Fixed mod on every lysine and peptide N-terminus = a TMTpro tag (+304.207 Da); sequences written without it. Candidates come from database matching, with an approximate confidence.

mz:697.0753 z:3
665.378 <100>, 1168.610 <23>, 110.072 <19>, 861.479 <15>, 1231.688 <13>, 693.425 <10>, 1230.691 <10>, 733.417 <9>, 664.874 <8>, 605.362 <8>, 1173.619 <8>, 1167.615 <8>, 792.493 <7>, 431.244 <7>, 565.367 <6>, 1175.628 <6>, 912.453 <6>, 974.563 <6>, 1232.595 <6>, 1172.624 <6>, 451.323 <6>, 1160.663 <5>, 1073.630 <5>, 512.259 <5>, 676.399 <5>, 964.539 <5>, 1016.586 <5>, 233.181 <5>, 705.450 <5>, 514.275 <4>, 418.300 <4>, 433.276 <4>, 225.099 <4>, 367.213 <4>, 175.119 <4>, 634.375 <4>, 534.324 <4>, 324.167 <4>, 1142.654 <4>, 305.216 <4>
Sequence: QTAQQIVSHVQNK
Confidence in the match: very strong
Chemical formula: C78[13C]14H155N23[15N]4O27; Mass error: +5.0 ppm; Explained intensity: 34%; Bonds covered: 12 of 12; Protein match: Constitutive coactivator of PPAR-gamma-like protein 1 (FAM120A, Q6A0A9); Neutral mass: 2088.204 Da; Residues the ladder does not order: none
Peak assignments: imm. H 110.072; whole tag 305.216; internal-VSH 324.167; b1 433.276; y1 451.323; b2 534.324; y2 565.367; b3 605.362; y3-NH3 676.399; y3 693.425; b4 733.417; y4 792.493; b5 861.479; b6 974.563; y6 1016.586; b7 1073.630; b8-H2O 1142.654; b8 1160.663

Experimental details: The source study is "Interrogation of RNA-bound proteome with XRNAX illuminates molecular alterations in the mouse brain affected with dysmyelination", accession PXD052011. The sample comes from Mus musculus. The sample: material: whole brain. enzyme=trypsin. The mass spectrometer used was Q Exactive HF-X, with HCD as the fragmentation method.